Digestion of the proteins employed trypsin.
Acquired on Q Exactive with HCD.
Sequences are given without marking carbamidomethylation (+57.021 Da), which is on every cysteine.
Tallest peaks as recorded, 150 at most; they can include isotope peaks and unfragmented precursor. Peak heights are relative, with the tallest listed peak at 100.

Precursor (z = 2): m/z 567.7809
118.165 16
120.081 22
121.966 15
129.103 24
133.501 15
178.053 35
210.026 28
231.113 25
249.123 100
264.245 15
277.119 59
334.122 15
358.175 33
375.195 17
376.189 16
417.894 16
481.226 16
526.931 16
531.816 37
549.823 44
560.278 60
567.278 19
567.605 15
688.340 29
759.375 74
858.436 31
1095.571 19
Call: EFVAQGQNNK, probability 99%
Mods: none
Molecular formula: C48H75N15O17
Matched intensity: 57%
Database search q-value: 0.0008
Neutral mass: 1133.547 Da
Residues whose order the peaks leave open: E1-F2, G6-Q7, N8-K10
What each peak is:
* 120.081 = Imm-F
* 129.103 = y1-H2O
* 249.123 = a2
* 277.119 = b2
* 358.175 = b3-H2O
* 375.195 = y3
* 376.189 = b3
* 560.278 = y5
* 688.340 = y6
* 759.375 = y7
* 858.436 = y8